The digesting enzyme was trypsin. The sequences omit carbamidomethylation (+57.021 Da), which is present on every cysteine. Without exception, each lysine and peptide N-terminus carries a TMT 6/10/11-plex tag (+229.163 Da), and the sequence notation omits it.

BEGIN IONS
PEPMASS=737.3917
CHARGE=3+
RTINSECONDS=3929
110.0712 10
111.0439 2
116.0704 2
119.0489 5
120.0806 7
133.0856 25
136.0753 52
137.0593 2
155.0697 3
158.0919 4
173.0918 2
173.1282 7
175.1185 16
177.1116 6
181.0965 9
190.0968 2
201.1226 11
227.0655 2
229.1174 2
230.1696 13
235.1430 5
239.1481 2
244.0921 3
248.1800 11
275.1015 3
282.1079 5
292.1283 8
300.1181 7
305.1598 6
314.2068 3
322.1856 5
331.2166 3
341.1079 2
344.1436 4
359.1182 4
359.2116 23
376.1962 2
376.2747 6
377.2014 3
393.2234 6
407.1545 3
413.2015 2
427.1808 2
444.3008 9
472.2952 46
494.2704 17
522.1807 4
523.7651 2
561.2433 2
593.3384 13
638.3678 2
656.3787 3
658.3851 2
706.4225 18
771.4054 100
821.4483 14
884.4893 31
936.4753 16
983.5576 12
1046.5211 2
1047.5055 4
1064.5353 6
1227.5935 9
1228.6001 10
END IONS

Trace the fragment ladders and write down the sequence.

Precursor neutral mass is 2209.153 Da (m/z 737.3917, charge state 3+).

y ladder, read from the C-terminal end, beginning with water plus a proton (19.018):
y1 175.1185: +156.1007 = R
y2 322.1856: +147.0671 = F
y3 393.2234: +71.0378 = A
y4 494.2704: +101.0470 = T
y5 593.3384: +99.0680 = V
y6 706.4225: +113.0841 = L/I
y7 821.4483: +115.0258 = D
y8 936.4753: +115.0270 = D
y9 1064.5353: +128.0600 = Q
y10 1227.5935: +163.0582 = Y
Interval from the last y ion to the full peptide (MH+): 982.57 = unidentified residues

b series | from N-terminus | start H+ (1.007):
b1 359.2116: +358.2043 = E with the terminal +229.16
b2 472.2952: +113.0836 = L/I
b4 656.3787: +184.0835 = a gap that fits P + S (order open)
b5 771.4054: +115.0267 = D
b6 884.4893: +113.0839 = L/I
b7 983.5576: +99.0683 = V

Together the steps give EL[184.0835]DLVYQDDLVTAFR, with each open stretch written as its mass. Read L as L or I.

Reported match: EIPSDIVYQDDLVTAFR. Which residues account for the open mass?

184.0835 Da is PS, whose residues add up to 184.085.
Whole peptide: calculated 2209.147 Da, measured 2209.153.

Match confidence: high, 99%
Assignments: 120.0806 imm F; 136.0753 imm Y; 158.0919 y1-NH3; 173.0918 TA internal; 173.1282 VT-CO internal; 175.1185 y1; 201.1226 VT internal; 229.1174 DI internal; 230.1696 intact tag; 244.0921 QD internal; 282.1079 PSD-H2O internal; 292.1283 YQ internal; 300.1181 PSD internal; 305.1598 y2-NH3; 314.2068 LVT internal; 322.1856 y2; 331.2166 a1; 344.1436 DDL internal; 359.1182 QDD internal; 359.2116 b1; 376.1962 y3-NH3; 393.2234 y3; 407.1545 YQD internal; 413.2015 IPSD internal; 444.3008 a2; 472.2952 b2; 494.2704 y4; 522.1807 YQDD internal; 523.7651 y9-H2O++; 593.3384 y5; 638.3678 b4-H2O; 656.3787 b4; 706.4225 y6; 771.4054 b5; 821.4483 y7; 884.4893 b6; 936.4753 y8; 983.5576 b7; 1046.5211 y9-H2O; 1047.5055 y9-NH3; 1064.5353 y9; 1227.5935 y10; 1228.6001 y10 M+1